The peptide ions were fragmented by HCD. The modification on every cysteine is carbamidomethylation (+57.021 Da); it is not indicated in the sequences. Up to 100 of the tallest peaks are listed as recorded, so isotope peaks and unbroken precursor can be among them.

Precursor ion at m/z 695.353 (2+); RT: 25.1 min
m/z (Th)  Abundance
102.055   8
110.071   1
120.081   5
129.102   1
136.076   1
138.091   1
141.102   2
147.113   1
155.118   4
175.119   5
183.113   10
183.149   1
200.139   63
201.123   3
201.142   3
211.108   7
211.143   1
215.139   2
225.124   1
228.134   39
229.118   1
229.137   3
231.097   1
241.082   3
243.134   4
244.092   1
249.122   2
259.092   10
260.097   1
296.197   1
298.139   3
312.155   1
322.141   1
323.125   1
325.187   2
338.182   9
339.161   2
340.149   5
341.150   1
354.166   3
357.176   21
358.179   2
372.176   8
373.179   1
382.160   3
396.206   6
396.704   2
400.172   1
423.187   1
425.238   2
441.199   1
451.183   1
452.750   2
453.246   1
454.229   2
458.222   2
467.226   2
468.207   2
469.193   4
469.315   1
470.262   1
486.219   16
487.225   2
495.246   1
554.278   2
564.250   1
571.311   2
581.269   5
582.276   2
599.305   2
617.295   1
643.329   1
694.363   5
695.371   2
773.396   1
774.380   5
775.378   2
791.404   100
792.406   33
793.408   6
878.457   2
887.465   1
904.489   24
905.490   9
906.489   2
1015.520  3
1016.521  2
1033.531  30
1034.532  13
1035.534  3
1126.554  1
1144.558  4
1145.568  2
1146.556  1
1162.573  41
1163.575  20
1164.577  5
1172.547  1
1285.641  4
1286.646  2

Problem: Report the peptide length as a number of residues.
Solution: A total of 11 residues.

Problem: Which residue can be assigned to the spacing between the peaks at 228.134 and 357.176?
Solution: The spacing comes out at 129.042. That corresponds to glutamate (E), residue mass 129.043.

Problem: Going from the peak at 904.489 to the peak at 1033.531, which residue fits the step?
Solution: The observed gap, 129.042, agrees with the residue mass of glutamate (E), 129.043.

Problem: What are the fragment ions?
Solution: 175.119 (y1 +R); 338.182 (y2 +Y); 467.226 (y3 +E); 581.269 (y4 +N); 791.404 (y6 +PL); 396.206 (y6^2); 904.489 (y7 +L); 452.750 (y7^2); 1033.531 (y8 +E); 1162.573 (y9 +E); 228.134 (b2 +NL); 357.176 (b3 +E); 486.219 (b4 +E); 599.305 (b5 +L); 773.396 (y6-H2O); 774.380 (y6-NH3); 887.465 (y7-NH3); 1015.520 (y8-H2O); 1144.558 (y9-H2O); 211.108 (b2-NH3); 340.149 (b3-NH3); 468.207 (b4-H2O); 469.193 (b4-NH3); 200.139 (a2); 458.222 (a4); 571.311 (a5); 183.149 (int(LP-CO)); 211.143 (int(LP)); 215.139 (int(LE-CO)); 225.124 (int(LE-H2O)); 231.097 (int(EE-CO)); 241.082 (int(EE-H2O)); 243.134 (int(LE)); 244.092 (int(NE)); 259.092 (int(EE)); 325.187 (int(PLN)); 354.166 (int(LEE-H2O)); 372.176 (int(LEE)); 454.229 (int(PLNE)); 617.295 (int(PLNEY)); 102.055 (immonium E); 136.076 (immonium Y); 201.142 (a2 13C); 229.137 (b2 13C); 260.097 (int(EE) 13C); 341.150 (b3-NH3 13C); 358.179 (b3 13C); 373.179 (int(LEE) 13C); 396.704 (y6^2 13C); 487.225 (b4 13C); 582.276 (y4 13C); 775.378 (y6-NH3 13C); 792.406 (y6 13C); 793.408 (y6 13C2); 905.490 (y7 13C); 906.489 (y7 13C2); 1016.521 (y8-H2O 13C); 1034.532 (y8 13C); 1035.534 (y8 13C2); 1145.568 (y9-H2O 13C); 1163.575 (y9 13C); 1164.577 (y9 13C2)

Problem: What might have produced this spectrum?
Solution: NLEELPLNEYR (99%)

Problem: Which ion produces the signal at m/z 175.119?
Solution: mz=175.119; ion=y1; description=the last residue (R), charge 1+

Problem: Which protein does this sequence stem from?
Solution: Ferroptosis suppressor protein 1 (AIFM2, Q9BRQ8), residues 211 to 221.